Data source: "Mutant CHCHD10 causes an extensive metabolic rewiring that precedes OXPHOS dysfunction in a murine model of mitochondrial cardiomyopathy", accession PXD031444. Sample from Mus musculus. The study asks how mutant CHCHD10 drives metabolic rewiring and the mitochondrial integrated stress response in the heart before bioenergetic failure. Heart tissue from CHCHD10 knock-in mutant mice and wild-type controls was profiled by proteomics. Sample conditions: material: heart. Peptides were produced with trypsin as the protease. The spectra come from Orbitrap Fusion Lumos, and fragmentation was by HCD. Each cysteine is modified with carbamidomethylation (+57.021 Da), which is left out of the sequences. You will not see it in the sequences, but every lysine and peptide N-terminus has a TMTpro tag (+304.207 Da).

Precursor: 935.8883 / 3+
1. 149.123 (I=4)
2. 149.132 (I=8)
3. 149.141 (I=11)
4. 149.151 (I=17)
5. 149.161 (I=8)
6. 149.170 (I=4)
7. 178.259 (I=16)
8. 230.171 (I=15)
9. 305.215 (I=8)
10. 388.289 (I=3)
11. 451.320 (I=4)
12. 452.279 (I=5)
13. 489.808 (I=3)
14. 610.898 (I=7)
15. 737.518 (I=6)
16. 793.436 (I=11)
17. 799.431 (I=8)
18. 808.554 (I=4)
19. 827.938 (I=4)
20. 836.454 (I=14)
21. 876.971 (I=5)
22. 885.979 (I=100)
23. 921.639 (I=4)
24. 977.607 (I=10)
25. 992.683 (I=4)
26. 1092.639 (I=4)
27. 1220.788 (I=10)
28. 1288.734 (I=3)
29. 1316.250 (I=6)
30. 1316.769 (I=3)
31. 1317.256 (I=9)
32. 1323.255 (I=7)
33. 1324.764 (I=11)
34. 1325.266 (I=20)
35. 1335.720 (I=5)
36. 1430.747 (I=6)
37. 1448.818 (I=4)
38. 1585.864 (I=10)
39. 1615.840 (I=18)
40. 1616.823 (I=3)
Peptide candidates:
1) KALAIDHLNEDQLREK (confidence 0.99)
Molecular formula: C105[13C]21H212N28[15N]6O36
Mass error: +3.6 ppm
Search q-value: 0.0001
Protein: Troponin T, cardiac muscle (Tnnt2, P50752)
Protein's organism: Mus musculus
Identified fragments: 305.215 tag ion, 451.320 y1, 610.898 b6(2+), 737.518 b1, 793.436 y10(2+), 808.554 b2, 921.639 b3, 977.607 y5, 992.683 b4, 1092.639 y6, 1220.788 b6, 1335.720 y8, 1448.818 y9, 1585.864 y10